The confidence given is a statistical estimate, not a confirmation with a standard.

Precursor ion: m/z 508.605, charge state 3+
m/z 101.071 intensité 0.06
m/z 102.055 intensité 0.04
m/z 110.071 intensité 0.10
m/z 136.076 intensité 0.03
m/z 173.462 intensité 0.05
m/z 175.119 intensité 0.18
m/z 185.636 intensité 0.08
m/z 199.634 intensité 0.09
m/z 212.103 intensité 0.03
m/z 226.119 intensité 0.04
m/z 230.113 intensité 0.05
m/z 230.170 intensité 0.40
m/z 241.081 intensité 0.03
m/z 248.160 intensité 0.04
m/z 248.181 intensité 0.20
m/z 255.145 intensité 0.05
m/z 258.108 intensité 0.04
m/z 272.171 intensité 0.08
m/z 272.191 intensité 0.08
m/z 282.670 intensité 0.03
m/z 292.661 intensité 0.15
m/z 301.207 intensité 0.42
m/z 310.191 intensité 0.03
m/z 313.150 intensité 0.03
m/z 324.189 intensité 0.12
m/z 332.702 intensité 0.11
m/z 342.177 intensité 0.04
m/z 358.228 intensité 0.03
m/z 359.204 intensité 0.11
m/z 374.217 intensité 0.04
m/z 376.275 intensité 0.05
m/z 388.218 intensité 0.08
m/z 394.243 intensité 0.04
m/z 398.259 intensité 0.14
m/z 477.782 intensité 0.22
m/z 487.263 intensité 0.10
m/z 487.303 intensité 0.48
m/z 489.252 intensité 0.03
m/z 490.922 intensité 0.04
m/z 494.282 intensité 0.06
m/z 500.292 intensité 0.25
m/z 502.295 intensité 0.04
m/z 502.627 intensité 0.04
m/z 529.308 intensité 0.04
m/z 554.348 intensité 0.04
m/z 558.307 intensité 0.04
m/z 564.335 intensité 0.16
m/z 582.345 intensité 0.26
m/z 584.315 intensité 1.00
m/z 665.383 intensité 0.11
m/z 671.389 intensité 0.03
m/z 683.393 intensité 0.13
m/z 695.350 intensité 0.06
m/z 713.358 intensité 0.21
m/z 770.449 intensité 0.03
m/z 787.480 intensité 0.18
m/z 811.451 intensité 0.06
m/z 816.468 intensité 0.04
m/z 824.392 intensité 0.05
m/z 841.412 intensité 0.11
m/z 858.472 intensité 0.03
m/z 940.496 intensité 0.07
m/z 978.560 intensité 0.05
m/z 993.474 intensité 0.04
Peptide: [+229.1629]-APPSTQEPQSPR (very strong)
Chemical formula: C62[13C]4H107N18[15N]O22; Theoretical neutral mass: 1522.7943 Da; Share of listed intensity explained: 59%; Order taken from the database: P3-S4
Peak annotations: 584.315 (y5) | 301.207 (b1) | 230.170 (cleaved tag) | 582.345 (b4) | 713.358 (y6) | 175.119 (y1) | 564.335 (b4-H2O) | 292.661 (y5²⁺) | 398.259 (b2) | 683.393 (b5) | 359.204 (y3) | 665.383 (b5-H2O) | 841.412 (y7) | 487.263 (y4) | 272.171 (y2) | 940.496 (b7) | 101.071 (imm Q) | 811.451 (b6) | 695.350 (y6-H2O) | 230.113 (internal TQ) | 824.392 (y7-NH3) | 255.145 (y2-NH3) | 226.119 (internal PQ) | 342.177 (y3-NH3) | 258.108 (internal QE) | 102.055 (imm E) | 554.348 (a4) | 313.150 (internal PQS) | 212.103 (internal TQ-H2O)

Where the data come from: Taxon: Homo sapiens. Sample details: material: sperm from semen; clinical group: normal. Protease: trypsin. Data were collected with HCD fragmentation on Orbitrap Fusion.